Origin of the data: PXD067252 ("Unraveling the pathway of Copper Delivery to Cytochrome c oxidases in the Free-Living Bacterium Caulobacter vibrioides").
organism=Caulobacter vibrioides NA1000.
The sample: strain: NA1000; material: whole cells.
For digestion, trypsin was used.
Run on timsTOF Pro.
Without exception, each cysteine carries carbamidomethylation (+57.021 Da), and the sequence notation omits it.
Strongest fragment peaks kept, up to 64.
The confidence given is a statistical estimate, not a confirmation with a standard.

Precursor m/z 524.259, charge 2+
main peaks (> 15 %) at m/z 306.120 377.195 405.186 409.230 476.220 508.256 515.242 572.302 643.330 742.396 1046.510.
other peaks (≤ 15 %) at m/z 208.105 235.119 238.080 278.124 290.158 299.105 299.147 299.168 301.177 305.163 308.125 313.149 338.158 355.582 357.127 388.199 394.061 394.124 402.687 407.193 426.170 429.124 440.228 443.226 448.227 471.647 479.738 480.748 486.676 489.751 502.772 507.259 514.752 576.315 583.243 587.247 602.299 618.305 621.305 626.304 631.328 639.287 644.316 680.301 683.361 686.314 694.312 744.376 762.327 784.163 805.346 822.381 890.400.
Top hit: [-17.0265]-QGHVAYPHR [0.99]
Formula: C47H66N16O12; Monoisotopic mass: 1046.5046 Da; Share of listed intensity explained: 37%; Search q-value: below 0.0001; Organism: Caulobacter vibrioides; Observed mass: 1046.503 Da; Order not fixed by the main ion series: Q1-G2, P7-R9
Explained peaks: 409.23 is y3 +PHR, 572.30 is y4 +Y, 643.33 is y5 +A, 742.40 is y6 +V, 440.23 is y7^2+ +H, 306.12 is b3 +[-17.0265]-QGH, 405.19 is b4 +V, 476.22 is b5 +A, 639.29 is b6 +Y, 626.30 is y5-NH3, 278.12 is a3, 448.23 is a5